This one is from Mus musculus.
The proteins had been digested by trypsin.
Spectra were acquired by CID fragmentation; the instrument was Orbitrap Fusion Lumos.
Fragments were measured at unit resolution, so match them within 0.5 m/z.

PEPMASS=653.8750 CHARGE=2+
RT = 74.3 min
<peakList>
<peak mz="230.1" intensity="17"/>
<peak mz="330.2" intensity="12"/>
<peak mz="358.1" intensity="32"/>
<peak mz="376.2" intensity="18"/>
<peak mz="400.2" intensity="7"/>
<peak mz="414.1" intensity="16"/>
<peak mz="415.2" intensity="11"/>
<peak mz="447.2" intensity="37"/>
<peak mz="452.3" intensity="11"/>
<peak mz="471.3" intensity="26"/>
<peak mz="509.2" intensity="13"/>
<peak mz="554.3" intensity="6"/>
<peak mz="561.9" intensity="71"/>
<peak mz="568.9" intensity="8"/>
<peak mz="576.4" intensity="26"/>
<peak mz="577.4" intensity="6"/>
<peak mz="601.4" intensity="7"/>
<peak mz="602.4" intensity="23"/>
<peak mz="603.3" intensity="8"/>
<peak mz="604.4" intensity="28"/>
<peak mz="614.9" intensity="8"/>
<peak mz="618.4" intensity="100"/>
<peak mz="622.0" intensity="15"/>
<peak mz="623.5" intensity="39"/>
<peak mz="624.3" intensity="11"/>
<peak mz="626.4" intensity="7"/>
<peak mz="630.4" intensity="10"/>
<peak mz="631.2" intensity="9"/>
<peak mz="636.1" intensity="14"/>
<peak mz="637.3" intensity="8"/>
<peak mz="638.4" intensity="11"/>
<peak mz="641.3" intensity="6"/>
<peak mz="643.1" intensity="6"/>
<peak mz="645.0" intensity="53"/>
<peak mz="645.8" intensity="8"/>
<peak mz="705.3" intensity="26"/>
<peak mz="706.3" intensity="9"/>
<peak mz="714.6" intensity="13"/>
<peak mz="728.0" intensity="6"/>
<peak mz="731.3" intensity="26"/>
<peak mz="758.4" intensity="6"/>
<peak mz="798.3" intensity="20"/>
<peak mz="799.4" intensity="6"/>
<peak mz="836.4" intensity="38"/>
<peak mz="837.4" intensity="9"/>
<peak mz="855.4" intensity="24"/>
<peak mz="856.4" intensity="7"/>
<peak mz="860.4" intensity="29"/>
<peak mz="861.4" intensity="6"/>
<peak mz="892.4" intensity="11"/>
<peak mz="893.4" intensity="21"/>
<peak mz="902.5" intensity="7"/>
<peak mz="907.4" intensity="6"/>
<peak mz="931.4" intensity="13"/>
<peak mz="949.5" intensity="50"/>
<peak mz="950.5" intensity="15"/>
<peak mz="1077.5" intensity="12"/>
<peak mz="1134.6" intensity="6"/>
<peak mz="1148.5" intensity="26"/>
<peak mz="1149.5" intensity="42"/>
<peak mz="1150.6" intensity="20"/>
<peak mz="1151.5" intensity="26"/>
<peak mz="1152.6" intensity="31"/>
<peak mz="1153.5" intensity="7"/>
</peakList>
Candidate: (tmt)-QLMEEAK(tmt)
Chance of being right: 99%
Formula: C51[13C]8H101N11[15N]2O17S; Mass error: -1.0 ppm; Backbone bonds with an ion: 6 of 6; Protein match: Proline-rich protein 33 (Prr33, Q8C494); Location: 139-145; Protein's organism: Mus musculus; Order not shown by the fragments: none
Interpreted peaks:
- y_1 +K(tmt), 376.2
- y_2 +A, 447.2
- y_3 +E, 576.4
- y_4 +E, 705.3
- y_5 +M, 836.4
- y_6 +L, 949.5
- b_1 +(tmt)-Q, 358.1
- b_2 +L, 471.3
- b_3 +M, 602.4
- b_4 +E, 731.3
- b_5 +E, 860.4
- b_6 +A, 931.4
- a_1, 330.2
- p-H2O++, 645.0
- y_3 13C, 577.4
- b_3 13C, 603.3
- y_4 13C, 706.3
- y_5 13C, 837.4
- b_5 13C, 861.4
- y_6 13C, 950.5